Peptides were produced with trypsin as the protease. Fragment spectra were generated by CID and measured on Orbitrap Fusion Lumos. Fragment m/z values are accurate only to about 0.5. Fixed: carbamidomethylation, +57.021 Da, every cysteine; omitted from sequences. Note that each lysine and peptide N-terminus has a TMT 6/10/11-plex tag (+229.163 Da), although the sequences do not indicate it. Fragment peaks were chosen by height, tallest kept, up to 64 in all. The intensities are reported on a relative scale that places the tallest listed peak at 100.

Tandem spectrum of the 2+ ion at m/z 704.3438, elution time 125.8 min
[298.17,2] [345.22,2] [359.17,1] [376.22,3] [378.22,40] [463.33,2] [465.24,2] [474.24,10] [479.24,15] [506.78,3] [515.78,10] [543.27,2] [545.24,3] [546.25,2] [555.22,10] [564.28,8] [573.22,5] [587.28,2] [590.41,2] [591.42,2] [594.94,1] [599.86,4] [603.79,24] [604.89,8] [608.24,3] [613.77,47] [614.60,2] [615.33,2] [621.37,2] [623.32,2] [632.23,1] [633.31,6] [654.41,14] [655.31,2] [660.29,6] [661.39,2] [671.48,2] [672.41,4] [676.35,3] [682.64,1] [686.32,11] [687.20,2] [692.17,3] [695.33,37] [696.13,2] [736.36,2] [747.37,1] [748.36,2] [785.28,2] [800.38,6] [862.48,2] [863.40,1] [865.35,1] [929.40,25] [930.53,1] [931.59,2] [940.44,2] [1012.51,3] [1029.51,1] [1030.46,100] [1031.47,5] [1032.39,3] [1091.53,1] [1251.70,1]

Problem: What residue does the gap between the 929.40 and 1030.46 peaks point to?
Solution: The match is threonine (T): gap 101.06, residue mass 101.05.

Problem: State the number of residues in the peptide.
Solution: A total of 11 residues.

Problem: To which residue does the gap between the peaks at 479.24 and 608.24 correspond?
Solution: Difference 129.00, in line with glutamate (E) (residue mass 129.04).

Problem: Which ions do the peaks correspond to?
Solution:
- y3, 378.22
- y4, 479.24
- y5-H2O, 590.41
- y5, 608.24
- b4-H2O, 654.41
- b4-H2O+i, 655.31
- b4, 672.41
- precursor-H2O(2+), 695.33
- b6, 800.38
- b7, 929.40
- b7+i, 930.53
- b8-H2O, 1012.51
- b8, 1030.46
- b8+i, 1031.47

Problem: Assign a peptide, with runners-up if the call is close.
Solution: SPEEGAETPVY - 99%

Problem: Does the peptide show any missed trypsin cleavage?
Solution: Zero missed sites.

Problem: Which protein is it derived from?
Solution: Carbonyl reductase [NADPH] 1 (Cbr1, P47727), residues 243 to 253; it is shared, with other genes numbering 7.

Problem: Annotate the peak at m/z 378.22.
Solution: You are looking at y3 at m/z 378.22, which corresponds to the last 3 residues (PVY), charge 1+.

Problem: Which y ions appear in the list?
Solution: y3, y4 and y5.